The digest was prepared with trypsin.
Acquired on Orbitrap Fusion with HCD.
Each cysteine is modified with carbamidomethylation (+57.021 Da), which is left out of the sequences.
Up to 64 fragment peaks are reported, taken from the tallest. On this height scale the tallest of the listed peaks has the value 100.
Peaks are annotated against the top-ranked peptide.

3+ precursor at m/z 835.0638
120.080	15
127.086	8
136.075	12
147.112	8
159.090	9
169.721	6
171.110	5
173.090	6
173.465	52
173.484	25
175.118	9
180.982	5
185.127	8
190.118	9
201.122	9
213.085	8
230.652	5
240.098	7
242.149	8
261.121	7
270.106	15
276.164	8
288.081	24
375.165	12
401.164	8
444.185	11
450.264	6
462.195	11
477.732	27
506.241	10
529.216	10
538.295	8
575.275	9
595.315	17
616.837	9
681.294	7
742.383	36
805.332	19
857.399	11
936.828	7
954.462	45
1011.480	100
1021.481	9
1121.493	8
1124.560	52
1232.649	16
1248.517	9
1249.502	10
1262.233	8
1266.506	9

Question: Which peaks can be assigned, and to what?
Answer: y1 175.12, y2 276.16, y4 538.30, y5 595.32, y6 742.38, y7 857.40, y8 954.46, y8++ 477.73, y9 1011.48, y9++ 506.24, y10 1124.56, b3 288.08, b4 401.16, b5 529.22, b7 805.33, b11 1266.51, b11-H2O 1248.52, b11-NH3 1249.50, int. LG 171.11, int. SI 201.12, int. PD 213.09, int. LQ 242.15, int. PY 261.12, int. GPD 270.11, int. PYN 375.17, int. PYNS 462.20, int. PYNSI 575.28, imm F 120.08, imm Y 136.08

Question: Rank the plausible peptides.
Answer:
#1 DGDLQEFPYNSILGPDFGYVTR (99%)

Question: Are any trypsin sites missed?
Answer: None present.

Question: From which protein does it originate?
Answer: Arginine deiminase type-2 (ROHU_011316, A0A498LR20), residues 330 to 351.